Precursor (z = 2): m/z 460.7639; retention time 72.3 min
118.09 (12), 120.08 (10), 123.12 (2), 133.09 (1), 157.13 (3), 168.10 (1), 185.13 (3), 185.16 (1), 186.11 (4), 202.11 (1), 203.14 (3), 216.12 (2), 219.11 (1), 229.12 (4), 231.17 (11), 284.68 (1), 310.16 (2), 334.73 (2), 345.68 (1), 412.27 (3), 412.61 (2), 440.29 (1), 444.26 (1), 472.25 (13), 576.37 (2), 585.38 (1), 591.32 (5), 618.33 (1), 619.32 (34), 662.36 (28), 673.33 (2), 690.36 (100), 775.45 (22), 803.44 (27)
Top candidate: RDTVFALV
How sure: confident
Molecular formula: C42H69N11O12 | Error: +0.6 ppm | Bond coverage: 4 of 7 | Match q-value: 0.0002 | Protein: Alpha-1-antitrypsin (SERPINA1, P01009) | Protein positions: 202-209 | Measured neutral mass: 919.513 Da | Order not fixed by the main ion series: R1-V4
Peaks accounted for: 118.09 -> y1+; 120.08 -> imm(F); 157.13 -> int AL-CO; 185.13 -> int AL; 219.11 -> int FA; 231.17 -> y2+; 310.16 -> b5++; 345.68 -> b6++; 444.26 -> a4+; 472.25 -> b4+; 591.32 -> a5+; 619.32 -> b5+; 662.36 -> a6+; 673.33 -> b6-NH3+; 690.36 -> b6+; 775.45 -> a7+; 803.44 -> b7+

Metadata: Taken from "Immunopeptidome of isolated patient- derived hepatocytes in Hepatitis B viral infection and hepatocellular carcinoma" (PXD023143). The biological material was derived from Homo sapiens. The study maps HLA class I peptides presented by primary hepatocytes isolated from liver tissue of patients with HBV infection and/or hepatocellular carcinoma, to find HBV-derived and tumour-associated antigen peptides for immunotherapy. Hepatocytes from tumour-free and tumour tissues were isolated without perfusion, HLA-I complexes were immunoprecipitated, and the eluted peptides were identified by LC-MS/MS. Sample details: extract: HLA-I bound peptides (immunoprecipitation). No protease step here; the peptides were measured undigested. Instrument = Orbitrap Fusion Lumos; fragmentation = HCD.